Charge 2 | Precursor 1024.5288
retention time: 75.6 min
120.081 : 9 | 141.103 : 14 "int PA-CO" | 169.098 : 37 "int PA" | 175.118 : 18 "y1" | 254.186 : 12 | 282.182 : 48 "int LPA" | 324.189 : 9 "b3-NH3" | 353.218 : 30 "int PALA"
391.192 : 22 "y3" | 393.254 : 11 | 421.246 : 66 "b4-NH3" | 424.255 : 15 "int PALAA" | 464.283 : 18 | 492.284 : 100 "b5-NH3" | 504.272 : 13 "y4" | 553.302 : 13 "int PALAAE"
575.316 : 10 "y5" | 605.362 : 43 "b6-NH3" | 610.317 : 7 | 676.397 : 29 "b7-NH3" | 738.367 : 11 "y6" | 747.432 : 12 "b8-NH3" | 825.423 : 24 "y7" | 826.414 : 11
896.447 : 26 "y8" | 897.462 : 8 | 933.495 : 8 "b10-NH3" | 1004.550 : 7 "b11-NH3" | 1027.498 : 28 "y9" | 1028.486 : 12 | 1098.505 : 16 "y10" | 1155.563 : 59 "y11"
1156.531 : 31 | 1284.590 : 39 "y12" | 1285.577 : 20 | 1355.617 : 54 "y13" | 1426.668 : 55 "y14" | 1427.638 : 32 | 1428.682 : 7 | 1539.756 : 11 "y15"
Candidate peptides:
- QVLPALAAEGAMASYALSER 0.99
Modifications: none | Calculated monoisotopic mass: 2047.0408 Da | Error: +1.1 ppm | Share of listed intensity explained: 82% | Bonds covered: 14 of 19

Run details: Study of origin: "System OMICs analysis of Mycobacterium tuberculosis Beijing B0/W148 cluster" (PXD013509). Species: Mycobacterium tuberculosis. Proteogenomic and multi-omics characterisation of Mycobacterium tuberculosis strain RUS_B0, a representative of the Beijing B0/W148 cluster, compared with reference strain H37Rv. Label-free proteomics of cultured cells was combined with genome and RNA-seq data to find expression differences, correct gene start sites and identify new genes; the H37Rv proteome came from a separate dataset. Sample details: material: cells; medium: Middlebrook 7H9 with OADC; extract: whole-cell lysate, in-gel trypsin digest. The protease here was trypsin. Mass spectrometer used: Q Exactive.